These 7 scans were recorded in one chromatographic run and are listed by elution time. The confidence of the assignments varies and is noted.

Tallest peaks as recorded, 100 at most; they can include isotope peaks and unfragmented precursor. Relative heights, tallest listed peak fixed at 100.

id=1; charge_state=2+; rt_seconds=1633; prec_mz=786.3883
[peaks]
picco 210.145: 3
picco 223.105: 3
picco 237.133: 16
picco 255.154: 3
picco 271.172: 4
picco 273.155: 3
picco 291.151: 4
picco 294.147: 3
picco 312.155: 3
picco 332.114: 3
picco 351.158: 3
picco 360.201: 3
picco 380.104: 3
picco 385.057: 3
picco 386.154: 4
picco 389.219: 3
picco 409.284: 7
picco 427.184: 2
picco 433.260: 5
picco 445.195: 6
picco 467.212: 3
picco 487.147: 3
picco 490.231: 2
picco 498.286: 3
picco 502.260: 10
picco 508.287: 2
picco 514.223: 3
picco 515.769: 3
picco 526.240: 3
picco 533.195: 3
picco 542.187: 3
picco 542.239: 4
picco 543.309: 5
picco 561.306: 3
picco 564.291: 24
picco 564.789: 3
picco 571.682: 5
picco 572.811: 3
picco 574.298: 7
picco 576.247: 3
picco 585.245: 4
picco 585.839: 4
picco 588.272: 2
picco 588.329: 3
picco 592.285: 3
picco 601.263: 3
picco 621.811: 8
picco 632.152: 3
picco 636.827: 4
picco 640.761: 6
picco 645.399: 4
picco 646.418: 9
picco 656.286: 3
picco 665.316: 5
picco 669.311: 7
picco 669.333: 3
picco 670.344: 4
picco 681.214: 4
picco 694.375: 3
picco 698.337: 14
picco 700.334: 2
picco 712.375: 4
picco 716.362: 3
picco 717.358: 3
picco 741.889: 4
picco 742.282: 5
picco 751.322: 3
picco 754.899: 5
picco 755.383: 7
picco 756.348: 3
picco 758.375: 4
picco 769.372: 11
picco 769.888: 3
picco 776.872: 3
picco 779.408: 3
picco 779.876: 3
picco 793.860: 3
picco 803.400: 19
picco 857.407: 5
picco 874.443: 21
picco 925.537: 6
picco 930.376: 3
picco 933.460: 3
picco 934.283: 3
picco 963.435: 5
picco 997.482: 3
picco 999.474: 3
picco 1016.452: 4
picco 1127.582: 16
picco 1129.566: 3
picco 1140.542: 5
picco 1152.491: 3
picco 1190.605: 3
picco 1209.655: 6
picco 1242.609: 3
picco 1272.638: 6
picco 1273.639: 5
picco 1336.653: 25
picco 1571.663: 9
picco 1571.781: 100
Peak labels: y3 +VDR 389.219, y5 +AN 574.298, y7 +AA 716.362, y8 +S 803.400, y9 +A 874.443, y11++ +GV 515.769, y12 +P 1127.582, y12++ 564.291, y13 +D 1242.609, y13++ 621.811, b4 445.195, b5 +P 542.239, b7 +GV 698.337, b8 +A 769.372, y9-NH3 857.407, b3-H2O 312.155, b4-H2O 427.184, a7 670.344, y12++ isotope 564.789
Likeliest peptide: LSEDPGVASAAANVDR - 0.99
Calculated mass: 1570.7587 Da | Cleavages seen: 8 of 15 | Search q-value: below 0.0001 | Source protein: Glucan 1,4-beta-glucosidase (celD, A0A0H3C9L1) | Observed mass: 1570.762 Da

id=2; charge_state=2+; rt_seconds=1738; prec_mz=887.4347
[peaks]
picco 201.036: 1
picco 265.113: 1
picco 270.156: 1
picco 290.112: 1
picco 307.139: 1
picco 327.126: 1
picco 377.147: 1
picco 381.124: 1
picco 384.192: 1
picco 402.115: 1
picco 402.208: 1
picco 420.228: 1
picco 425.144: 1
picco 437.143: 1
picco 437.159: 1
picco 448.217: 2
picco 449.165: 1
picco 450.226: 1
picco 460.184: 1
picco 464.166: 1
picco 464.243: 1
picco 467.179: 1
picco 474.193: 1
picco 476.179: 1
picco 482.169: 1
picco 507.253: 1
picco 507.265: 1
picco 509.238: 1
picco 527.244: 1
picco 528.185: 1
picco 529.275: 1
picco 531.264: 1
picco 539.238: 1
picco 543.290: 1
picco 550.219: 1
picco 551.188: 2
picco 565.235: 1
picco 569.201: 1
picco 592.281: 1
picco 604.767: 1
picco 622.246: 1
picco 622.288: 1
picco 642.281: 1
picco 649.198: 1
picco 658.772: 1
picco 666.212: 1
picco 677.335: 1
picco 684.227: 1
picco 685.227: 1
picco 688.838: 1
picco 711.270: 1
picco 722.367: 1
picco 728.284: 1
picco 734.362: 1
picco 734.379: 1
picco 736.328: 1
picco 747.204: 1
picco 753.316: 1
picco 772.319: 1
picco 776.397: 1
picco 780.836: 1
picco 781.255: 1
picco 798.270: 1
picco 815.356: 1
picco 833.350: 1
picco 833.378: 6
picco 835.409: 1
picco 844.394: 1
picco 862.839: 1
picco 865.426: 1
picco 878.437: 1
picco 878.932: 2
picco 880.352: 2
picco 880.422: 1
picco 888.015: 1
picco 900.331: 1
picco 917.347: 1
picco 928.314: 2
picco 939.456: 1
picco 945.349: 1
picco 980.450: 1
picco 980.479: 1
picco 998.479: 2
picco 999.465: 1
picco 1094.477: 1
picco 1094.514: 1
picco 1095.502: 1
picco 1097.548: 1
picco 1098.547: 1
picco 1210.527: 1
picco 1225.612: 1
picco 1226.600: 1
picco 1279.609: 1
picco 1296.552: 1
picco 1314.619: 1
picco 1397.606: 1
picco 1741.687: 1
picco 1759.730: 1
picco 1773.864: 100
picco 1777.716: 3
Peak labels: y6 734.362, y7 +T 835.409, y8 +Y 998.479, y9 +V 1097.548, y10 +Q 1225.612, b4 448.217, b6 +TQ 677.335, b7 +V 776.397, b8 +Y 939.456, y8-H2O 980.450, b5-H2O 531.264, p-H2O++ 878.437, p-NH3++ 878.932, p 1773.864, y9 isotope 1098.547
Likeliest peptide: KGFDTQVYTTSEIER - 0.60
Observed mass: 1772.855 Da

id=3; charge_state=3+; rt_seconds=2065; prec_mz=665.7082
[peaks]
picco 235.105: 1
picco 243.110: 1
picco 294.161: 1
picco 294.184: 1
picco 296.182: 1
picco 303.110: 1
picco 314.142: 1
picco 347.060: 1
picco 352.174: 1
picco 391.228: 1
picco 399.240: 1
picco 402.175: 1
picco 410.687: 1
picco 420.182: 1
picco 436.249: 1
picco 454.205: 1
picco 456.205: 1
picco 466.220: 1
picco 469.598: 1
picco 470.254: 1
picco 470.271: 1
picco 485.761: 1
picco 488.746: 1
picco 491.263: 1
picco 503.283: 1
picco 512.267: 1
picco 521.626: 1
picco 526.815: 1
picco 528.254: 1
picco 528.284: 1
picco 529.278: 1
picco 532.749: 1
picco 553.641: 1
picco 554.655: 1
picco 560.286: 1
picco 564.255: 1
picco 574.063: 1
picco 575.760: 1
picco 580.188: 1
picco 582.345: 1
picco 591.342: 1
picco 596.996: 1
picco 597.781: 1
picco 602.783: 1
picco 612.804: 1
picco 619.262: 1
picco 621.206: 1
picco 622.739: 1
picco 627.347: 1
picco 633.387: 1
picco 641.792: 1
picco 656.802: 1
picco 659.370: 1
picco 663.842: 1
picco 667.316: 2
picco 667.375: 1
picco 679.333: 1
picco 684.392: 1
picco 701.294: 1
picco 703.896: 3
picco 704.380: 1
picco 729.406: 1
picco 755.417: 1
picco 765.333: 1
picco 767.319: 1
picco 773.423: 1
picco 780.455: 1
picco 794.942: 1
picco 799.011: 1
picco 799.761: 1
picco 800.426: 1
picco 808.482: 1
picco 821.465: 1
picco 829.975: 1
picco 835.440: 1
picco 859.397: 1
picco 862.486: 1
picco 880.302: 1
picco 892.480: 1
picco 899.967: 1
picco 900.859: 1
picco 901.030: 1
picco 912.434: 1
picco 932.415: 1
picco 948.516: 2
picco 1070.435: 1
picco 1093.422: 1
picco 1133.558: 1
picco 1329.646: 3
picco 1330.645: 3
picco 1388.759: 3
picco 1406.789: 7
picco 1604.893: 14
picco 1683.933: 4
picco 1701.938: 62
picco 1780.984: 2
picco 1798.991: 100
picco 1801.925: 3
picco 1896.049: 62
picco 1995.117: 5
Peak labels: y5 528.284, y6 +R 684.392, y7++ +L 399.240, y10++ +ALA 526.815, y13 +PEQ 1406.789, y13++ 703.896, y15 +PT 1604.893, y16 +P 1701.938, y17 +P 1798.991, y18 +P 1896.049, y18++ 948.516, b3 +VPP 294.184, b4 +P 391.228, y7-NH3 780.455, y11-NH3++ 582.345, y13-H2O 1388.759, y16-H2O 1683.933, y17-H2O 1780.984, b5-H2O 470.271, p 1995.117
Likeliest peptide: VPPPPTPEQALALRPANAR - 0.90
Calculated mass: 1994.1061 Da | Cleavages seen: 9 of 18 | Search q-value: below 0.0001 | Source protein: Cytochrome c5 (CCNA_01276, A0A0H3C914) | Observed mass: 1994.103 Da

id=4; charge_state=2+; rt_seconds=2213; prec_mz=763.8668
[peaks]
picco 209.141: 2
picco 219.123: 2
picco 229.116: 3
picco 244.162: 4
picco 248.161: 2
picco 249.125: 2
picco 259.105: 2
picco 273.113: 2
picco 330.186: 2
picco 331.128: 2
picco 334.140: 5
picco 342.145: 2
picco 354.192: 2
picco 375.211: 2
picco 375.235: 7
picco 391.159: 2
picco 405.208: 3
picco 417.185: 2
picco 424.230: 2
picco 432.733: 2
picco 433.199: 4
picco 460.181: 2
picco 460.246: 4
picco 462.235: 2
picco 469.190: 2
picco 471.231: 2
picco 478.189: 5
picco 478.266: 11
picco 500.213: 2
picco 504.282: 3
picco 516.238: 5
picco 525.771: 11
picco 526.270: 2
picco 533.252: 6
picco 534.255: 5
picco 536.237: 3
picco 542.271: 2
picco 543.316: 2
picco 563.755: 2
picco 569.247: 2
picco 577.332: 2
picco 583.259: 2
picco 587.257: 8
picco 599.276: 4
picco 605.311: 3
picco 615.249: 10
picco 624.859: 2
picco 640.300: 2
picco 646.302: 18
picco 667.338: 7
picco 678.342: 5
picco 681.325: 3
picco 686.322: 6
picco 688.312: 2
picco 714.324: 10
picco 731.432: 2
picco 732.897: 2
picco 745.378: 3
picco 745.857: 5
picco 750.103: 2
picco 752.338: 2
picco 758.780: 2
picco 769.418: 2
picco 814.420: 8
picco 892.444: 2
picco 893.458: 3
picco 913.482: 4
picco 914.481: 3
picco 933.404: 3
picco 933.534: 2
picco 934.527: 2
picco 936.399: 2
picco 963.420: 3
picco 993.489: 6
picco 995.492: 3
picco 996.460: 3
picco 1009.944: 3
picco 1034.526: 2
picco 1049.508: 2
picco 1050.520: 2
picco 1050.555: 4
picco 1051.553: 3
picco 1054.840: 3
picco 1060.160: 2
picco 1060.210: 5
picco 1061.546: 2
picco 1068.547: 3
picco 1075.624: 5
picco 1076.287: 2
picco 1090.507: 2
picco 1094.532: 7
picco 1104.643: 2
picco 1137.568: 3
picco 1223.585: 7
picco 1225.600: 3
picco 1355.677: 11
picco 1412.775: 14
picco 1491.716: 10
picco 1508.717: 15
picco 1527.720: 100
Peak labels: y2 +PK 244.162, y4 +TD 460.246, y6 +DA 646.302, y7 +V 745.378, y8 +F 892.444, y9 +T 993.489, y10 +T 1094.532, y11 +E 1223.585, b9 996.460, y13-H2O++ 681.325, b5-H2O 516.238, b10-H2O 1049.508, b10-H2O isotope 1050.520
Likeliest peptide: FGVETTFVDATDPK - 0.90
Calculated mass: 1525.7300 Da | Cleavages seen: 9 of 13 | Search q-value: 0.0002 | Source protein: O-succinylhomoserine sulfhydrylase (metZ, A0A0H3C9I9) | Observed mass: 1525.719 Da
Likely interfering peptide: GDFASHVFYEVTR, charge 2, m/z 764.36; its peaks: y3 375.235, b4 391.159, b6 615.249, y5 667.338, b7 714.324, y7 913.482, y9 1137.568, y11 1355.677

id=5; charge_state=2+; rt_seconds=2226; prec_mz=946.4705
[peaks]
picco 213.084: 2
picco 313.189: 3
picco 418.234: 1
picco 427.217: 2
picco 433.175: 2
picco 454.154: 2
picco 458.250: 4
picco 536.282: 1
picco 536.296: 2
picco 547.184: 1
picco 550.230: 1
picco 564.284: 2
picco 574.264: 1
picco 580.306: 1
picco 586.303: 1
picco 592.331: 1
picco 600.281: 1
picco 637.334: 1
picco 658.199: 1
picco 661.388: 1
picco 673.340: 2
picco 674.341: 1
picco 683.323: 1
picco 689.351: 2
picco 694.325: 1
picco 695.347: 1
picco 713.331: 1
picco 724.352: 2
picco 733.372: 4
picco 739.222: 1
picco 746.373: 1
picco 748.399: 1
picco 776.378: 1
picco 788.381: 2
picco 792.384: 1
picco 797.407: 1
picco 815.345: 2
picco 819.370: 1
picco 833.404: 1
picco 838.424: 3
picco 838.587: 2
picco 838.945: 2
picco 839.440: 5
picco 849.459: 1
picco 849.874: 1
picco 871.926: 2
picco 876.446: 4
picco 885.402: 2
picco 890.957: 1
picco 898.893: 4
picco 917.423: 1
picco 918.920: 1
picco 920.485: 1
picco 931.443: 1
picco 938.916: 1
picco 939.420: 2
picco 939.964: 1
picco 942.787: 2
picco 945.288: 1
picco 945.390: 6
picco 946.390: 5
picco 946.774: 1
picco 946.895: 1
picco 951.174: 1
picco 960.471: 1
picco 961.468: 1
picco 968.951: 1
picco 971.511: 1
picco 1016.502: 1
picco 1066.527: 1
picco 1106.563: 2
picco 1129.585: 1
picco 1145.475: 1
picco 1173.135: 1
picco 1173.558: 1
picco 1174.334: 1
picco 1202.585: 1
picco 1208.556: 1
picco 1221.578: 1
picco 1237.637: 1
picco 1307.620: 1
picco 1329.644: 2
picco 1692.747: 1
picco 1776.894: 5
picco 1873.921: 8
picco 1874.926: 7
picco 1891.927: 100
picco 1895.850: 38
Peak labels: y3 +PWR 458.250, y4 +Q 586.303, y5 +S 673.340, y6 +D 788.381, y12++ 733.372, y14++ +PI 838.424, y15 +T 1776.894, b4 427.217, b5 +H 564.284, b7 +AI 748.399, b8 +Q 876.446, y7-H2O 885.402, y12-H2O++ 724.352, b9-H2O 971.511, b11-NH3 1202.585, a5 536.282, p 1891.927, y5 isotope 674.341
Likeliest peptide: DTPIHAIQIDDSQPWR - 0.90
Calculated mass: 1890.9224 Da | Cleavages seen: 10 of 15 | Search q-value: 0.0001 | Source protein: WbqC-like family protein (CCNA_02951, A0A0H3CBX5) | Observed mass: 1890.926 Da

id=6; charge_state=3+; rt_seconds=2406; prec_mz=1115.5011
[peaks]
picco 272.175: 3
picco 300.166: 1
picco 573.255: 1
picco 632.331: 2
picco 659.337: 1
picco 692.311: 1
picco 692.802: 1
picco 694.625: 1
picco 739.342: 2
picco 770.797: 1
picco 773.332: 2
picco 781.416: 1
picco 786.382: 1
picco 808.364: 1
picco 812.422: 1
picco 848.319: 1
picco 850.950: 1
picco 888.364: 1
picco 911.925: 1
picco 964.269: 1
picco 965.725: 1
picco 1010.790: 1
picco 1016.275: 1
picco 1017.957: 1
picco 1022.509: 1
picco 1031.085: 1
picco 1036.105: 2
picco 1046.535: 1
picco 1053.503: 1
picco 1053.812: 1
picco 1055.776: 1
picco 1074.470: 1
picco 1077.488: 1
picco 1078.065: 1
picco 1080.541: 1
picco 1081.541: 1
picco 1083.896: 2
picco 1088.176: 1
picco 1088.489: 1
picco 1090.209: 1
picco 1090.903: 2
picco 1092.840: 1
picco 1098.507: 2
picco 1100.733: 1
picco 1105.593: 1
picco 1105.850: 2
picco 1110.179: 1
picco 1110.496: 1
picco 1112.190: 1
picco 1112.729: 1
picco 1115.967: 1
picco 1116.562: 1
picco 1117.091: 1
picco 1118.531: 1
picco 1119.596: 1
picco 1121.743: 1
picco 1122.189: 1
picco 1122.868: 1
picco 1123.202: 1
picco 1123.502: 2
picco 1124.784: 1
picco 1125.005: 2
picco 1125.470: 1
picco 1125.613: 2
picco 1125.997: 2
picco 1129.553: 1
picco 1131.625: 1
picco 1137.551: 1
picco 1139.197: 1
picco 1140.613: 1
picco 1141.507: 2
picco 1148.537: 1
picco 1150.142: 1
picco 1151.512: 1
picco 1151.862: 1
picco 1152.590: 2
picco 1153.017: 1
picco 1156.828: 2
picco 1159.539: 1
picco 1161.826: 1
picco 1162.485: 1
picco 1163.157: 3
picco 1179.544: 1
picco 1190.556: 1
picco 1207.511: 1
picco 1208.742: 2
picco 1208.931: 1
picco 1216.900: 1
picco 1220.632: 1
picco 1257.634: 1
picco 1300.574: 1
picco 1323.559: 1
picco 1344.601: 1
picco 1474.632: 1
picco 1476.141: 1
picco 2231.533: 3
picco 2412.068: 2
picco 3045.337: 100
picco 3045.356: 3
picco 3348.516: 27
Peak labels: y6 632.331, y13++ 692.311, y22++ 1125.005, y23 +Y 2412.068, y25++ +EF 1344.601, y27++ +PY 1474.632, y28 +P 3045.337, b2 +WI 300.166, b6 786.382, b19++ 1098.507, a2 272.175
Likeliest peptide: WIPPYEFYPPESPDSGVPHSDEADLSGEAR - 0.60
Observed mass: 3343.481 Da

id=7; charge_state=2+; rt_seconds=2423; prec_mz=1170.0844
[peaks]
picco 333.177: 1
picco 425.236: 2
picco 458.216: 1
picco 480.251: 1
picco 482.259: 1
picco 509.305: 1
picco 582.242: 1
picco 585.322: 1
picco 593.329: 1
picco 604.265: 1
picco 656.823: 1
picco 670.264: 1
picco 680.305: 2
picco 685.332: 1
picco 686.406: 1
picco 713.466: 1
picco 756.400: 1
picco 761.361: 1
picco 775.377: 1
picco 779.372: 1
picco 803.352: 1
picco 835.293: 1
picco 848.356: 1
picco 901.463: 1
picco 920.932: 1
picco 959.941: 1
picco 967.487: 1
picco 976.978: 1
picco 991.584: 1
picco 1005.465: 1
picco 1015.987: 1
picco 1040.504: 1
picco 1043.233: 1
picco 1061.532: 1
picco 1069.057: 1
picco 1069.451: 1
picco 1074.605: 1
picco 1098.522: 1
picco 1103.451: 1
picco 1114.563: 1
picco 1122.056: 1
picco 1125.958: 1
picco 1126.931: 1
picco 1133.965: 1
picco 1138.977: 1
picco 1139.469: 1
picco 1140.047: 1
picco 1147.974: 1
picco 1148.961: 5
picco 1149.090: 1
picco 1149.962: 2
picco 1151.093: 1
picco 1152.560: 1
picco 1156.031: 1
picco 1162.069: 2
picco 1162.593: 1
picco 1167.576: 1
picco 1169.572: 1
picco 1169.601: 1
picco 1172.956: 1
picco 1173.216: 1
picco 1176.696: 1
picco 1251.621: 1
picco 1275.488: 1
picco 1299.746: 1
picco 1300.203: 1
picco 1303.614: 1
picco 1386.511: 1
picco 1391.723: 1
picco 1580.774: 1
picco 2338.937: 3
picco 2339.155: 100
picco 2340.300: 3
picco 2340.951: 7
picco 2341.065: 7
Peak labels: y3 +DAK 333.177, y4 +F 480.251, y5 +L 593.329, y6 +Y 756.400, y10 1114.563, y11 +H 1251.621, y14 +TID 1580.774, b4 425.236, b5 +G 482.259, b13++ 656.823, y17-NH3++ 920.932, p 2339.155
Likeliest peptide: VPLDGGGYTIDHSSAIYLFDAK - 0.60
Observed mass: 2338.154 Da

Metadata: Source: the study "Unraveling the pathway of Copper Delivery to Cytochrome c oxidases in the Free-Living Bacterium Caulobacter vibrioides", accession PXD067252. The sample was taken from Caulobacter vibrioides NA1000. The peptides result from digestion with trypsin. Instrument = timsTOF Pro.